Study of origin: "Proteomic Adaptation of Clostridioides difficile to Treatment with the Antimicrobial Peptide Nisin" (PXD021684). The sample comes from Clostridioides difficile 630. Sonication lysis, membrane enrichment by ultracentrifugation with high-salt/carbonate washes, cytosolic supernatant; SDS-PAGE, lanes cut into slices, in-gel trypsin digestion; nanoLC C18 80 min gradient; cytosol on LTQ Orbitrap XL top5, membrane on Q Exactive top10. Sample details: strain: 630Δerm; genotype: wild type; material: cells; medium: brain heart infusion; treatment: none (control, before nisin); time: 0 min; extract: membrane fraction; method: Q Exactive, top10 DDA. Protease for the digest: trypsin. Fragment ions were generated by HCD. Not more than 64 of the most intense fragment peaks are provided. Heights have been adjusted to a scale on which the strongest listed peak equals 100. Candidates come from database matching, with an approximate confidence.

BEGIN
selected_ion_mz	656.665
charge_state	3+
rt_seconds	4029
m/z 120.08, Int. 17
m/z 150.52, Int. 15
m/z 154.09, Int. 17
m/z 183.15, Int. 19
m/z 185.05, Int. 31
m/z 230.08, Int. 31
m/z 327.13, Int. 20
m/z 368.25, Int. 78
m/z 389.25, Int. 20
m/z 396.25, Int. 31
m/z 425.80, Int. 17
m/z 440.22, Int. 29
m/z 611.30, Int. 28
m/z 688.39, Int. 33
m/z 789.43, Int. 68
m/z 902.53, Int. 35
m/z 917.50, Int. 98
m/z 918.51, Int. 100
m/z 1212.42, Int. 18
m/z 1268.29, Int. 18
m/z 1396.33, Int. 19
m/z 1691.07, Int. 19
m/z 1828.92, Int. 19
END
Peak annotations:
m/z 688.39: y6
m/z 789.43: y7 +T
m/z 902.53: y8 +L
m/z 230.08: b2 +DN
m/z 327.13: b3 +P
m/z 440.22: b4 +L
m/z 611.30: int. PLLGDD
Shortlist:
1. DNPLLGDDPELTLEEAVK (prob. 0.90)
Modified residues: none | Molecular formula: C85H138N20O33 | Theoretical neutral mass: 1966.9735 Da | Explained intensity: 31% | Bonds covered: 6 of 17 | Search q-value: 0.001 | Protein: Flagellar M-ring protein (fliF, Q18CY4) | Protein's organism: Clostridioides difficile | Neutral mass: 1966.973 Da